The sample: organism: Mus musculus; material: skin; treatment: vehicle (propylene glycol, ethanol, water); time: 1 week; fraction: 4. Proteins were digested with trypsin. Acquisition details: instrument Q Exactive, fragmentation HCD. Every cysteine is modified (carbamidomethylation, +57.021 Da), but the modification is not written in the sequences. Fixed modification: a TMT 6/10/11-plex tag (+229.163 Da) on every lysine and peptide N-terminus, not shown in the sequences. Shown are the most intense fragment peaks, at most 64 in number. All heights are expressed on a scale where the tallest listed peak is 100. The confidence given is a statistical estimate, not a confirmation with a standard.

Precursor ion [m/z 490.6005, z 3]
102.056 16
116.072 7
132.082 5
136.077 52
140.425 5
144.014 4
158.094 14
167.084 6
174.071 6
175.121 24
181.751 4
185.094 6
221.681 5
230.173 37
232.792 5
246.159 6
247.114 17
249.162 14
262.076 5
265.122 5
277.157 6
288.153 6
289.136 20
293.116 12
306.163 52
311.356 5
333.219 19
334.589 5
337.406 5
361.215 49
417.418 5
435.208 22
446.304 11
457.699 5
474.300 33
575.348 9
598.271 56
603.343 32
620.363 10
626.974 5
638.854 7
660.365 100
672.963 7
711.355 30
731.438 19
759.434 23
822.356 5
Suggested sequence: MIEGVLYEMR (secure)
Mods: only the fixed ones; Calculated mass: 1468.7621 Da; Error: +11.9 ppm; Share of listed intensity explained: 83%; Bonds covered: 9 of 9; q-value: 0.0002; Protein: Myosin-binding protein C, fast-type (Mybpc2, Q5XKE0); Position in protein: 698-707
Marked peaks: 102.056 is immonium E; 136.077 is immonium Y; 158.094 is y1-NH3; 175.121 is y1; 230.173 is cleaved tag; 249.162 is int LY-CO; 265.122 is int YE-CO; 277.157 is int LY; 288.153 is y2-H2O; 289.136 is y2-NH3; 293.116 is int YE; 306.163 is y2; 333.219 is a1; 361.215 is b1; 435.208 is y3; 446.304 is a2; 474.300 is b2; 575.348 is a3; 598.271 is y4; 603.343 is b3; 660.365 is b4; 711.355 is y5; 731.438 is a5; 759.434 is b5